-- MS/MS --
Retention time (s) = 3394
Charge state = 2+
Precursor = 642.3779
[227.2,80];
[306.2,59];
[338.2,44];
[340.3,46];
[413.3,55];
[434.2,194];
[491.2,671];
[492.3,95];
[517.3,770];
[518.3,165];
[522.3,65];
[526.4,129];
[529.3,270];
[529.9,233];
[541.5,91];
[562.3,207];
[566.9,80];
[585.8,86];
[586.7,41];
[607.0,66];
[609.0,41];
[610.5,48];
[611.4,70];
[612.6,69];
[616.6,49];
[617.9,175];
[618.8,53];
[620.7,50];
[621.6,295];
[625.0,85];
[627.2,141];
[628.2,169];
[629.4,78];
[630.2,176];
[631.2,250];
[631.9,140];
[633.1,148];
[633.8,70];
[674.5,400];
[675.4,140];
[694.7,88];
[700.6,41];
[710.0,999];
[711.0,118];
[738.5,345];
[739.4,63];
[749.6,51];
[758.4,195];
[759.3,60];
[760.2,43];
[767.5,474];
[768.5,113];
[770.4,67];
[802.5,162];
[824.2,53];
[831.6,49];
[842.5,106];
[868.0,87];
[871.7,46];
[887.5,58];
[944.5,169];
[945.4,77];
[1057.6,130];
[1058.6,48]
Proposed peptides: {"LLLGELQPTSGR": 0.99}
Modifications: none; Elemental formula: C56H98N16O18; Monoisotopic mass: 1282.7245 Da; Matched intensity: 31%; Bond coverage: 6 of 11; Observed mass: 1282.741 Da
Peak assignments: 517.3 y5; 767.5 b7; 529.3 y10^2; 758.4 y7; 944.5 y9; 518.3 y5 13C; 1057.6 y10; 526.4 b5; 768.5 b7 13C; 585.8 y11^2; 227.2 b2; 945.4 y9 13C; 611.4 a6; 759.3 y7 13C; 887.5 y8; 749.6 b7-H2O; 1058.6 y10 13C; 340.3 b3

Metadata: Experimental condition: organism: Azotobacter chroococcum; strain: NCIMB 8003; material: cells. The enzyme used for digestion was trypsin. The instrument in this experiment was Orbitrap Fusion; ions were fragmented by CID. Fragment masses are of low resolution, good to about 0.5 m/z.